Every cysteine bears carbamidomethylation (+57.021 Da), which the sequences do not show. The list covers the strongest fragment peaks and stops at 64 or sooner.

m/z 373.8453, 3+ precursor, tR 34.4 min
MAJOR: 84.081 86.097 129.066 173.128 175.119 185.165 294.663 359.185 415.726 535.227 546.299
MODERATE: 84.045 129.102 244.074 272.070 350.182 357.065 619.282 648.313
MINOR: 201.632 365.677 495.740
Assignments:
y1 +R: 175.119
y3²⁺ +RA: 201.632
y5²⁺ +AD: 294.663
y6²⁺ +E: 359.185
y7²⁺ +L: 415.726
y8²⁺ +C: 495.740
y6-H2O²⁺: 350.182
b2-H2O: 272.070
immonium E-H2O: 84.045
immonium L/I: 86.097
Sequence: ECLEADRAR 99%
Chemical formula: C43H74N16O17S
Calculated monoisotopic mass: 1118.5139 Da
Intensity explained: 51%
Cleavages seen: 6 of 8
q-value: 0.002
Taxon: Pseudomonas putida
Precursor neutral mass: 1118.514 Da
Order taken from the database: A5-D6, R7-A8

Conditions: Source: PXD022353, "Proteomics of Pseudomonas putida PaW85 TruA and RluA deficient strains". Sample species: Pseudomonas putida KT2440. The sample: strain: PaW85 (KT2440 isogenic); material: whole cells; genotype: rluA deletion; medium: M9 glucose + casamino acids; time: mid-log phase. The proteins had been digested by trypsin. Instrument = LTQ Orbitrap XL.